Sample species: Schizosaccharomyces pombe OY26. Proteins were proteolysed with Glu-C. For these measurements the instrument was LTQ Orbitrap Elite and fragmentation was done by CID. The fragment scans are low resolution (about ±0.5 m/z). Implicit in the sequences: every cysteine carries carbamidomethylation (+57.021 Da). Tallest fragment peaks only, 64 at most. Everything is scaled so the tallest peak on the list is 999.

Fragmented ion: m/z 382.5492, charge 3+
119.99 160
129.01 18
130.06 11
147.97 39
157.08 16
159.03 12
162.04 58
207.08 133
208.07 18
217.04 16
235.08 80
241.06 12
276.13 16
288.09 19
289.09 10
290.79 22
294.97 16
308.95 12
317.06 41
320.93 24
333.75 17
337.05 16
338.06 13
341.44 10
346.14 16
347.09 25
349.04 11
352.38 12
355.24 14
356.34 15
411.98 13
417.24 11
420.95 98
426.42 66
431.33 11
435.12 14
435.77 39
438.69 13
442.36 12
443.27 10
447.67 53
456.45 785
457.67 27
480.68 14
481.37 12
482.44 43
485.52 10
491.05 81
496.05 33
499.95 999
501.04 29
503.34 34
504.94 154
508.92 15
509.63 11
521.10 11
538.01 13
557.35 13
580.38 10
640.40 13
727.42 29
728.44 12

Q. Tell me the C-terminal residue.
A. It is glutamate (E).

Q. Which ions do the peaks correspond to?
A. {"y1+": 147.97, "y4+": 503.34, "y5++": 320.93, "y6+": 727.42, "y7++": 420.95, "y8++": 456.45, "b2+": 235.08, "b8++": 435.77, "a2+": 207.08, "b9-H2O++ or y9-H2O++": 491.05, "y9++ or b9++": 499.95, "immonium F": 119.99, "y6+ isotope": 728.44}

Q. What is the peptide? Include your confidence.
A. FSAISHKVKE [near certain]

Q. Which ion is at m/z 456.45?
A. The identity of the m/z 456.45 peak is y8++: the last 8 residues (AISHKVKE), charge 2+.

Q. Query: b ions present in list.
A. b2 and b8.

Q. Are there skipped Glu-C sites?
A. No site was missed.